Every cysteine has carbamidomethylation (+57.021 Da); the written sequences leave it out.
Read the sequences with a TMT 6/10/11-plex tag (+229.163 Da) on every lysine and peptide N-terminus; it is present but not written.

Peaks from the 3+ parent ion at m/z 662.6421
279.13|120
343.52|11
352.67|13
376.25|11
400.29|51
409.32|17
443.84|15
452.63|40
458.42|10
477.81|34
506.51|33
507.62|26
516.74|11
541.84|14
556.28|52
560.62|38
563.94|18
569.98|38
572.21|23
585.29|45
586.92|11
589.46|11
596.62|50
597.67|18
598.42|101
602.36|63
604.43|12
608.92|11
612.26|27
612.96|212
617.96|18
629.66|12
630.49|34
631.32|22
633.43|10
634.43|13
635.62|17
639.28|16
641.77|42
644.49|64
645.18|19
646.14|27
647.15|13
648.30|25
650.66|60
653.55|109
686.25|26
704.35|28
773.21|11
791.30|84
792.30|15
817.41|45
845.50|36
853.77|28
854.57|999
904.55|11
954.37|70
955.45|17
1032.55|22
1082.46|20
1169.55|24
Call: M(+15.99)EPTLSQYPHDYPY, 98%
Mods: oxidation on M1
Monoisotopic mass: 1984.9080 Da
Error: -1.8 ppm
Intensity explained: 55%
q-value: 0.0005
Protein match: Transmembrane protein 214 (Tmem214, A1L1L2)
Location: 156-169
Taxon: Rattus norvegicus
Peptide ends: one end was not made by the enzyme
Fragment annotation: 279.13 = y(2)+ | 477.81 = y(7)++ | 598.42 = b(8)++ | 641.77 = y(10)++ | 686.25 = b(4)-H2O+ | 704.35 = b(4)+ | 791.30 = y(6)+ | 792.30 = y(6)+ isotope | 817.41 = b(5)+ | 845.50 = b(12)-H2O++ | 854.57 = b(12)++ | 954.37 = y(7)+ | 955.45 = y(7)+ isotope | 1032.55 = b(7)+ | 1082.46 = y(8)+ | 1169.55 = y(9)+

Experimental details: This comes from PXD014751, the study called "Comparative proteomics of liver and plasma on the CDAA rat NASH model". This one is from Rattus norvegicus. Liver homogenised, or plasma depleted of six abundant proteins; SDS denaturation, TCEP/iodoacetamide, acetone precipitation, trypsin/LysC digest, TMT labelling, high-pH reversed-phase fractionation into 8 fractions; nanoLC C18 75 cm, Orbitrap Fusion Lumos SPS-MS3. The sample: strain: Han Wistar (RjHan:WI); time: 12 weeks on diet; diet: CDAA and CSAA animals mixed in one TMT plex. The digest was prepared with trypsin. Fragmentation: CID; instrument: Orbitrap Fusion Lumos. Expect fragment mass errors of up to 0.5 m/z.